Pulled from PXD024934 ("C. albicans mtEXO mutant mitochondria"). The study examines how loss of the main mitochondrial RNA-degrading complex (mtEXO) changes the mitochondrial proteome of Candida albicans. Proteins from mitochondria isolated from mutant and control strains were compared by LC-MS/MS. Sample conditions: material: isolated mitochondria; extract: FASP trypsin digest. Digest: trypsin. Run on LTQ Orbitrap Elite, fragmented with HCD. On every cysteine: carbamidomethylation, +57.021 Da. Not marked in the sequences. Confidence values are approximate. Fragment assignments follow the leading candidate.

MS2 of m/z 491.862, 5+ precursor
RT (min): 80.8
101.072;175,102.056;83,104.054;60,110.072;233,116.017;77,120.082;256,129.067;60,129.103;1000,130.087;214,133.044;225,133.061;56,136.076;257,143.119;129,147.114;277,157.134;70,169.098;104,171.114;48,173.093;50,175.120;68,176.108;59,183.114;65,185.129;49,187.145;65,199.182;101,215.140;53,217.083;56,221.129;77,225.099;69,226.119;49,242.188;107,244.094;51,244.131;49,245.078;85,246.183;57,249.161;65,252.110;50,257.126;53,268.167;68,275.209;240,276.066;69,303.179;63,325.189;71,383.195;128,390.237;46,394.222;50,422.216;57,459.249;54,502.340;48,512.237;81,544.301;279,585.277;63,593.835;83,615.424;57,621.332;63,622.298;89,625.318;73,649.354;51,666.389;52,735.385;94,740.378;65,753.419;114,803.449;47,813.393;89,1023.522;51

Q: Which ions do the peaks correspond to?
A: 147.11: y1 +K | 275.21: y2 +K | 390.24: y3 +D | 666.39: y5 +YI | 803.45: y6 +H | 459.25: y7²⁺ +N | 544.30: y9²⁺ +GL | 593.84: y10²⁺ +V | 242.19: b2 +IK | 753.42: b7 | 129.10: y1-H2O | 130.09: y1-NH3 | 649.35: y5-NH3 | 268.17: int. PAV | 383.20: int. PAVD | 422.22: int. GLNH | 512.24: int. PAVDE | 101.07: immonium Q | 102.06: immonium E | 110.07: immonium H | 133.04: immonium C(cam) | 136.08: immonium Y

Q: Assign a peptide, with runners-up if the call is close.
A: IKPAVDELCDQVGLNHYIDKK
Estimated probability: 99%
Could also be: none close

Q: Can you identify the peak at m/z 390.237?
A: Peak at m/z 390.237, assigned y3: the last 3 residues (DKK), charge 1+.